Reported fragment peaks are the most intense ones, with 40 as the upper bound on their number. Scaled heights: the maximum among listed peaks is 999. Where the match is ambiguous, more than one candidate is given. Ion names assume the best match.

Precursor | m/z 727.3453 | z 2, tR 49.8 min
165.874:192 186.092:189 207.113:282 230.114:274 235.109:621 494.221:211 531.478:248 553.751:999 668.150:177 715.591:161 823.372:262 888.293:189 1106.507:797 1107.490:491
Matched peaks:
a2+: 207.113
b2+: 235.109
y11++: 553.751
y8+: 823.372
y11+: 1106.507
Call: SFLPGEGPGHGQDR (60%)
Measured neutral mass: 1452.676 Da

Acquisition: Organism of origin: Mus musculus. The proteins were cleaved with trypsin. Instrument: Orbitrap Exploris 480, HCD.